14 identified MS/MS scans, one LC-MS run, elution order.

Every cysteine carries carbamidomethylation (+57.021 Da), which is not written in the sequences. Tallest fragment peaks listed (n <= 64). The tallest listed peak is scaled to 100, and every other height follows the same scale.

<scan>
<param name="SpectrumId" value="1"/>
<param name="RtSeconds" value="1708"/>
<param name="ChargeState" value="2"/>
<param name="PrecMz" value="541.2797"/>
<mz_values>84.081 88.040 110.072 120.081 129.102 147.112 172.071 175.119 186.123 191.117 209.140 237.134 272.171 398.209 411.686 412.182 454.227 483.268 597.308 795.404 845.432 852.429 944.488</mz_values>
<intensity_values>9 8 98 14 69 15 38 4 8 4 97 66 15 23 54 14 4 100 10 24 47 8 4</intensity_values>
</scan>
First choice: HVYNHGNIK (98%)
Marked peaks: 84.081: K-NH3 immonium; 110.072: H immonium; 129.102: y_1-H2O+; 147.112: y_1+; 209.140: a_2+; 237.134: b_2+; 411.686: b_7++; 845.432: y_7+; 944.488: y_8+
Apparently also in the isolation window: NGGGPTNPNPR, charge 2, m/z 540.76; its peaks: 172.071: b_2+; 175.119: y_1+; 272.171: y_2+; 483.268: y_4+; 597.308: y_5+; 795.404: y_7+; 852.429: y_8+

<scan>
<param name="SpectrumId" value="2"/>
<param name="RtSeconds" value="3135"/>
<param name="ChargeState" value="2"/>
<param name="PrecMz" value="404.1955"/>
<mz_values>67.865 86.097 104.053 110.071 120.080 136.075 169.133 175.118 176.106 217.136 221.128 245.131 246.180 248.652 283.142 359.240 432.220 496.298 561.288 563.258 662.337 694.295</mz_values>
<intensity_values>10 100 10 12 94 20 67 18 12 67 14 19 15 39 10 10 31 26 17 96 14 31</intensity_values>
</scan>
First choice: IMMGAER (98%)
Marked peaks: 86.097: L/I immonium; 104.053: M immonium; 175.118: y_1+; 217.136: a_2+; 245.131: b_2+; 432.220: y_4+; 563.258: y_5+; 694.295: y_6+

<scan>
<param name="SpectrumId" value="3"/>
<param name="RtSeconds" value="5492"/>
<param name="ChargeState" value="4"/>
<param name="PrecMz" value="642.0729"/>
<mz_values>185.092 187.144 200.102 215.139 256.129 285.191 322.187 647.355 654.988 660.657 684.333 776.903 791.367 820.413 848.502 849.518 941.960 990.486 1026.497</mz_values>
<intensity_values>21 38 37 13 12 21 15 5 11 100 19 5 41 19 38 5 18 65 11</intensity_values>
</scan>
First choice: AGAITTAPNESSGDLKFDGNKVSGTK (90%)
Marked peaks: 187.144: internal-IT-CO; 200.102: b_3+; 215.139: internal-IT; 647.355: y_12++; 660.657: y_19+++; 684.333: y_20+++; 776.903: y_15++; 820.413: y_16++; 941.960: y_18++; 990.486: y_19++

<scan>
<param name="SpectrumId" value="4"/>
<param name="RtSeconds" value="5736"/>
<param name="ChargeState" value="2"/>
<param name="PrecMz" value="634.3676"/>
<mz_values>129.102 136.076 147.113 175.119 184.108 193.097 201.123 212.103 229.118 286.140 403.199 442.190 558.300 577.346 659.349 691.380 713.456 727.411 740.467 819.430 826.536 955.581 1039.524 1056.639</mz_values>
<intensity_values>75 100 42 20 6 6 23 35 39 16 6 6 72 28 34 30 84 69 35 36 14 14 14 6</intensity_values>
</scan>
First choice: NPTEIPEVLKK (99%)
Marked peaks: 129.102: y_1-H2O+; 147.113: y_1+; 184.108: a_2+; 212.103: b_2+; 442.190: b_4+; 577.346: y_10++; 713.456: y_6+; 826.536: y_7+; 955.581: y_8+; 1056.639: y_9+

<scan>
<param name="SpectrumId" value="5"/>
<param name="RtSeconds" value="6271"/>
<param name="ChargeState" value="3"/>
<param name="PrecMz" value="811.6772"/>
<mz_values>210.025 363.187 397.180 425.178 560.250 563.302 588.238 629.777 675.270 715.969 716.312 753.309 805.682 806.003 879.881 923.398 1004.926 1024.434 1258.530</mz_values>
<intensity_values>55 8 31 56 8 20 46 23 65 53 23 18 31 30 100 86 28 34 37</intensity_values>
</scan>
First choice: ASEHYSPGVSCPHCWDSLSEK (90%)
Marked peaks: 363.187: y_3+; 397.180: a_4+; 425.178: b_4+; 563.302: y_5+; 588.238: b_5+; 629.777: y_10++; 675.270: b_6+; 715.969: y_18+++; 753.309: y_12++; 805.682: precursor-H2O+++; 806.003: precursor-NH3+++; 879.881: y_15++; 923.398: y_16++; 1004.926: y_17++; 1024.434: y_8+

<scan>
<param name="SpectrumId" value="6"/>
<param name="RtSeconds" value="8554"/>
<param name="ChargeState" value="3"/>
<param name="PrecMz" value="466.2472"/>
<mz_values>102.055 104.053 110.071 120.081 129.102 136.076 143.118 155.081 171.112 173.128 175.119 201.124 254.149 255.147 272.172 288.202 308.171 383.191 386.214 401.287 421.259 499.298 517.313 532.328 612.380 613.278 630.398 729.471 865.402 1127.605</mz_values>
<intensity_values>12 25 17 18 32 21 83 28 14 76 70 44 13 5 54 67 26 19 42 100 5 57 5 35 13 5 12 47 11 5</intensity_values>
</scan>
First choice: LGHLVDDDMLLR (99%)
Marked peaks: 104.053: M immonium; 110.071: H immonium; 143.118: a_2+; 171.112: b_2+; 175.119: y_1+; 288.202: y_2+; 308.171: b_3+; 401.287: y_3+; 421.259: b_4+; 532.328: y_4+; 865.402: b_8+
Apparently also in the isolation window: AVPGVETELLNPR, charge 3, m/z 465.59; its peaks: 272.172: y_2+; 386.214: y_3+; 499.298: y_4+; 612.380: y_5+; 1127.605: y_10+

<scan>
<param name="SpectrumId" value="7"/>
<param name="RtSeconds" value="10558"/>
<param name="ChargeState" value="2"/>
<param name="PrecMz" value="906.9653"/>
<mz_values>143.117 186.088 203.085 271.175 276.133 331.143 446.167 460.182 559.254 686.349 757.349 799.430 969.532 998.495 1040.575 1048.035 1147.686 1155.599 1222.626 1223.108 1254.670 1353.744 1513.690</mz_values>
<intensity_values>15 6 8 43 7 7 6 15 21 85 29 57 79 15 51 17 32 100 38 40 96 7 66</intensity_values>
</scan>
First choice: LGCEVVDAGILPDDLAR (99%)
Marked peaks: 143.117: a_2+; 331.143: b_3+; 446.167: internal-GCEV; 460.182: b_4+; 559.254: b_5+; 686.349: y_6+; 799.430: y_7+; 969.532: y_9+; 1040.575: y_10+; 1155.599: y_11+; 1254.670: y_12+; 1353.744: y_13+

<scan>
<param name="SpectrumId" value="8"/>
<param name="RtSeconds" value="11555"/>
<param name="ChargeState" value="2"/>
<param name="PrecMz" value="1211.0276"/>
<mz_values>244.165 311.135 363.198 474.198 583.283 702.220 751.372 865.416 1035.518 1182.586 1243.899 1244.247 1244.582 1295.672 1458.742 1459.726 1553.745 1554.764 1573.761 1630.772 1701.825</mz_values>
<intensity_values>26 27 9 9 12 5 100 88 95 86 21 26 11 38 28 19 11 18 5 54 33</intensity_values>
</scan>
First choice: SGDSDEEAGDYLFGINPAGYTSR (99%)
Marked peaks: 363.198: y_3+; 583.283: y_5+; 702.220: b_7-H2O+; 751.372: y_7+; 865.416: y_8+; 1035.518: y_10+; 1182.586: y_11+; 1295.672: y_12+; 1458.742: y_13+; 1573.761: y_14+; 1630.772: y_15+; 1701.825: y_16+

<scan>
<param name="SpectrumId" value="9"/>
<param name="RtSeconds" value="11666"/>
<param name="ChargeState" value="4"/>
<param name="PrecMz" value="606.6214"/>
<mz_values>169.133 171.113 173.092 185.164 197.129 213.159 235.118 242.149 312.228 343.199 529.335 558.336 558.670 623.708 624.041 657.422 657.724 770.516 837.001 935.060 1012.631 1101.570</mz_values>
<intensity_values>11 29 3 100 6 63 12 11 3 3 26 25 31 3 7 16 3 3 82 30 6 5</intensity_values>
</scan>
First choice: LVVAATPVPHAEILELIKPTLAK (90%)
Marked peaks: 169.133: internal-PV-CO; 171.113: internal-VA; 173.092: internal-AT; 185.164: a_2+; 197.129: internal-PV; 213.159: b_2+; 235.118: internal-PH; 242.149: internal-VAA; 312.228: b_3+; 343.199: internal-VAAT; 529.335: y_5+; 558.336: y_15+++; 558.670: y_15+++ isotope; 623.708: y_17+++; 657.422: y_6+; 770.516: y_7+; 837.001: y_15++; 935.060: y_17++; 1012.631: y_9+

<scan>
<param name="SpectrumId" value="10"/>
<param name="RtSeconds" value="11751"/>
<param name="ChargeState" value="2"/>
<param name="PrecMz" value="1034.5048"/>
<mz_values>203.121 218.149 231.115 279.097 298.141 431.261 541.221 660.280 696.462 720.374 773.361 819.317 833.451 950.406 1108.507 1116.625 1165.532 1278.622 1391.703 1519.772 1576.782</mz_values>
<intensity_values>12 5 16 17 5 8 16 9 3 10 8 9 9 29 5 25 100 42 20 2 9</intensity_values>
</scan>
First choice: MVFNGGALIGCDLGTMNVAK (99%)
Marked peaks: 203.121: a_2+; 218.149: y_2+; 231.115: b_2+; 431.261: y_4+; 660.280: b_7-NH3+; 720.374: y_7+; 773.361: b_8-NH3+; 833.451: y_8+; 1108.507: y_10+; 1165.532: y_11+; 1278.622: y_12+; 1391.703: y_13+; 1519.772: y_15+; 1576.782: y_16+

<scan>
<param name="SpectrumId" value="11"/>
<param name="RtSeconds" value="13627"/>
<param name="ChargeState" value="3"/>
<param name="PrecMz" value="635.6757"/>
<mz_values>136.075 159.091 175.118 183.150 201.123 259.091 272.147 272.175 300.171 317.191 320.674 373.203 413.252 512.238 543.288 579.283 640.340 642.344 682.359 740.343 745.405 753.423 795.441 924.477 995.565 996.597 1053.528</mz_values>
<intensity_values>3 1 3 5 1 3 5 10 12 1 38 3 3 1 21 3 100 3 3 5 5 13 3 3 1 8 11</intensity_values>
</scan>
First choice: WLLPDGIEEVLPPEAAR (99%)
Marked peaks: 159.091: W immonium; 175.118: y_1+; 259.091: internal-EE; 272.147: y_5++; 272.175: a_2+; 300.171: b_2+; 317.191: y_3+; 320.674: y_6++; 413.252: b_3+; 543.288: y_5+; 640.340: y_6+; 682.359: b_6+; 753.423: y_7+; 795.441: b_7+; 924.477: b_8+; 1053.528: b_9+

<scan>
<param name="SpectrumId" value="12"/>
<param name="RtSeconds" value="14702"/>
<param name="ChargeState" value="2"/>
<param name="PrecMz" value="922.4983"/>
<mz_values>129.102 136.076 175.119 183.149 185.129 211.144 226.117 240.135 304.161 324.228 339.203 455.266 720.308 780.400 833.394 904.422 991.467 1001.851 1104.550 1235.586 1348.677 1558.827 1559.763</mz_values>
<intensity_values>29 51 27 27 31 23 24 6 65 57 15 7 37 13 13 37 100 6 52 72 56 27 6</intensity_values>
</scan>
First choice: IATPILMISALSDVDER (99%)
Marked peaks: 175.119: y_1+; 183.149: internal-PI-CO; 185.129: b_2+; 211.144: internal-PI; 304.161: y_2+; 324.228: internal-PIL; 455.266: internal-PILM; 720.308: y_6+; 833.394: y_7+; 904.422: y_8+; 991.467: y_9+; 1104.550: y_10+; 1235.586: y_11+; 1348.677: y_12+; 1558.827: y_14+

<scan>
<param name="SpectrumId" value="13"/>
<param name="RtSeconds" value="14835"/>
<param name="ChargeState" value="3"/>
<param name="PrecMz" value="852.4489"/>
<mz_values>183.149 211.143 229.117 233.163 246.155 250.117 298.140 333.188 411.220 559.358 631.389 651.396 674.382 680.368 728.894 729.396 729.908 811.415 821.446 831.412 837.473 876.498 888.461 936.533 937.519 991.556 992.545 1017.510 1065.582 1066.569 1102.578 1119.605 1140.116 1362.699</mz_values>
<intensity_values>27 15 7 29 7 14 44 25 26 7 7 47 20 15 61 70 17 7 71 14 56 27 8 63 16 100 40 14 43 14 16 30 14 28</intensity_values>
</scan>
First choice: RPANVLWVEQGDAQGLFDLLSAR (99%)
Marked peaks: 229.117: internal-VE; 246.155: y_2+; 333.188: y_3+; 559.358: y_5+; 651.396: b_6+; 674.382: y_6+; 811.415: b_15++; 821.446: y_7+; 837.473: b_7+; 936.533: b_8+; 991.556: y_9+; 1065.582: b_9+; 1102.578: y_10-NH3+; 1119.605: y_10+; 1362.699: y_13+

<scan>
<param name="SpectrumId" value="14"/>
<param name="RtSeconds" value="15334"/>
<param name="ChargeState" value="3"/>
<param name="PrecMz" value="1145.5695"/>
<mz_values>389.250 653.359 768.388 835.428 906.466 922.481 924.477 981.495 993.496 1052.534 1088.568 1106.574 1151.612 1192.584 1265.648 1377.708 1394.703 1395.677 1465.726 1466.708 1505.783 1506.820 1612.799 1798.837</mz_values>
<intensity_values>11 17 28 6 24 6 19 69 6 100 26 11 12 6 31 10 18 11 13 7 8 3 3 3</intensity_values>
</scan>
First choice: GLEVVEHAASIGTLQMGEFAENVAGGVDTYTLR (99%)
Marked peaks: 389.250: y_3+; 653.359: y_5+; 768.388: y_6+; 835.428: b_8+; 906.466: b_9+; 924.477: y_8+; 981.495: y_9+; 993.496: b_10+; 1052.534: y_10+; 1088.568: b_11-H2O+; 1106.574: b_11+; 1151.612: y_11+; 1265.648: y_12+; 1394.703: y_13+; 1395.677: y_27-H2O++; 1465.726: y_14+; 1505.783: b_15+; 1612.799: y_15+; 1798.837: y_17+

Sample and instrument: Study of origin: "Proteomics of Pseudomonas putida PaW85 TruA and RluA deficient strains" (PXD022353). The sample was obtained from Pseudomonas putida KT2440. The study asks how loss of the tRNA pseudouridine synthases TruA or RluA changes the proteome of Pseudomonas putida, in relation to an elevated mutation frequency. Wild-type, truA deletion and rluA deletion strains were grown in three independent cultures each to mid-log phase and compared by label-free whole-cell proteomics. Sample conditions: strain: PaW85 (KT2440 isogenic); material: whole cells; genotype: rluA deletion; medium: M9 glucose + casamino acids; time: mid-log phase. Digest: trypsin. The mass spectrometer was LTQ Orbitrap XL.